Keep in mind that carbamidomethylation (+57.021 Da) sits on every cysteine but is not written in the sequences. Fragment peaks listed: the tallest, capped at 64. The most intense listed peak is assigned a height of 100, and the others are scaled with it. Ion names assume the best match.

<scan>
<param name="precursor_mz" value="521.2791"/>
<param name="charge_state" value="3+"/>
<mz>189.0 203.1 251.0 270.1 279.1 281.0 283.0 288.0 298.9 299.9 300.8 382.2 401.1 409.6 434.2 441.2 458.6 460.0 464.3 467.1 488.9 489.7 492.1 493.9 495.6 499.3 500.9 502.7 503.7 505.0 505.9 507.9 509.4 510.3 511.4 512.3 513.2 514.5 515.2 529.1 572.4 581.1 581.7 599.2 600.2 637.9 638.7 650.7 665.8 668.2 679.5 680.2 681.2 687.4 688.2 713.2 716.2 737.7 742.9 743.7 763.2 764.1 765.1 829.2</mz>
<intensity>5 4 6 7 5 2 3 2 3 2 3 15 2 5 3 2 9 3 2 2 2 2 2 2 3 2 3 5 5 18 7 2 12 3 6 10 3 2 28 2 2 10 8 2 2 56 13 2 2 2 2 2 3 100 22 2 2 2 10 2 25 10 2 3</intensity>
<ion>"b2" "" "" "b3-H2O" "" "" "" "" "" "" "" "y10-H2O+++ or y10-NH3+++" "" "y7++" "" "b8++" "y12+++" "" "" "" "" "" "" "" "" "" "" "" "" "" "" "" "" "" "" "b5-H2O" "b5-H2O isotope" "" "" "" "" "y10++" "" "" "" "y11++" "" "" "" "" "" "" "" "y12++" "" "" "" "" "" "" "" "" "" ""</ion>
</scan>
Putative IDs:
- STVIELTHNYGVTK	confident
Modified residues: none; Monoisotopic mass: 1560.8148 Da; Matched intensity: 46%; Backbone bonds with an ion: 5 of 13; Species: Ceratopteris richardii; Order not fixed by the main ion series: S1-T2, E5-T7, N9-K14

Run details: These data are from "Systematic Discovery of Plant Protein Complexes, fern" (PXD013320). This sample is of Ceratopteris richardii origin. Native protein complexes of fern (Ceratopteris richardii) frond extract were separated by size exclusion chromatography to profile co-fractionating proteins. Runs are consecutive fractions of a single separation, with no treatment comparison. Sample details: run type: fraction series; material: frond extract; extract: native extract, size exclusion chromatography. Peptides were generated by digestion with trypsin. These spectra were measured on Orbitrap Fusion. The fragment scans are low resolution (about ±0.5 m/z).